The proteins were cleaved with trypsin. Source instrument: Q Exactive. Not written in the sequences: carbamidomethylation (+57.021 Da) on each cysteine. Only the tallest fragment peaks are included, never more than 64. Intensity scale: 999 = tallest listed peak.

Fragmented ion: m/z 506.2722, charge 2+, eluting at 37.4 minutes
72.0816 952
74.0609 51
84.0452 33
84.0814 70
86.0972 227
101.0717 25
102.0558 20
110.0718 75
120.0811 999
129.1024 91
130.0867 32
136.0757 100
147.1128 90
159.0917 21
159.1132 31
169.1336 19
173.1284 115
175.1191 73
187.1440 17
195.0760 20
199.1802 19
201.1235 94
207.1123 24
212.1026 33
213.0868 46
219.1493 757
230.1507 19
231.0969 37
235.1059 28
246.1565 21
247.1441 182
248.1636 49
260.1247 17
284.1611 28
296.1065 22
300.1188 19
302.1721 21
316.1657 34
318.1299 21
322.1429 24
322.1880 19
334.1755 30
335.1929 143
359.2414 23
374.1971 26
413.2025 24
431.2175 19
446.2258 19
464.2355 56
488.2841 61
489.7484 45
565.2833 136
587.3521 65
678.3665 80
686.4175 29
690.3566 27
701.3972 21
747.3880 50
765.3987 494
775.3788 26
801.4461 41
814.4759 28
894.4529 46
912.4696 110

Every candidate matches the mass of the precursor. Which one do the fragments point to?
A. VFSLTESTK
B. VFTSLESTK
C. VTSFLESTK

Option A.

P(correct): 0.99
Labelled peaks: V immonium at 72.0816, T immonium at 74.0609, E-H2O immonium at 84.0452, K-NH3 immonium at 84.0814, L/I immonium at 86.0972, E immonium at 102.0558, F immonium at 120.0811, y1-H2O at 129.1024, y1-NH3 at 130.0867, y1 at 147.1128, int. SL-CO at 173.1284, int. SL at 201.1235, int. FS-CO at 207.1123, int. TE-H2O at 213.0868, a2 at 219.1493, y2-H2O at 230.1507, int. TE at 231.0969, int. FS at 235.1059, b2 at 247.1441, y2 at 248.1636, int. SLT-H2O at 284.1611, int. TES-H2O at 300.1188, int. SLT at 302.1721, b3-H2O at 316.1657, int. TES at 318.1299, b3 at 334.1755, y3 at 335.1929, y7-H2O^2 at 374.1971, y4-H2O at 446.2258, y4 at 464.2355, y5 at 565.2833, y6 at 678.3665, y7-H2O at 747.3880, y7 at 765.3987, y8-H2O at 894.4529, y8 at 912.4696